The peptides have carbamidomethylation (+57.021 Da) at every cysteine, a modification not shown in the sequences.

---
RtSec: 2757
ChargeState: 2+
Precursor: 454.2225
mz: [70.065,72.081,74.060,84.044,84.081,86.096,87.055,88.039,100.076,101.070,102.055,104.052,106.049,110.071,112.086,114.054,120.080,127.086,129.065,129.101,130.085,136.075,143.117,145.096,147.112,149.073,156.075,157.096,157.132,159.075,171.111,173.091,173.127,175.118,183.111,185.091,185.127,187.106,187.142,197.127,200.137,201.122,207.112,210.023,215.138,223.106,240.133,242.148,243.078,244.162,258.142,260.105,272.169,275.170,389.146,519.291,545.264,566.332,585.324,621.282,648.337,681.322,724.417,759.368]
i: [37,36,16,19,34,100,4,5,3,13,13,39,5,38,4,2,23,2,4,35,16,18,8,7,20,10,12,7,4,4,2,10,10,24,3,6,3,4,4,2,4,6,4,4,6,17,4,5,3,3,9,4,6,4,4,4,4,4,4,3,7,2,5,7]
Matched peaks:
| m/z | ion |
|---|---|
| 147.112 | y1 |
| 275.170 | y2 |
| 519.291 | y4 |
| 648.337 | y5 |
| 260.105 | b2 |
| 389.146 | b3 |
| 129.101 | y1-H2O |
| 130.085 | y1-NH3 |
| 258.142 | y2-NH3 |
| 759.368 | y6-NH3 |
| 243.078 | b2-NH3 |
| 84.044 | imm(E-H2O) |
| 84.081 | imm(K-NH3) |
| 86.096 | imm(L/I) |
| 101.070 | imm(Q) |
| 102.055 | imm(E) |
| 104.052 | imm(M) |
Call: MQEMLQK (low)
Neutral mass: 906.430 Da

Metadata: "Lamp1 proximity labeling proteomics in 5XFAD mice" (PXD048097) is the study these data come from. Organism of origin: Mus musculus. Experimental condition: treatment: proximity labeling with Lamp1 bait. Cleavage enzyme: trypsin. Fragment spectra were generated by HCD and measured on Q Exactive.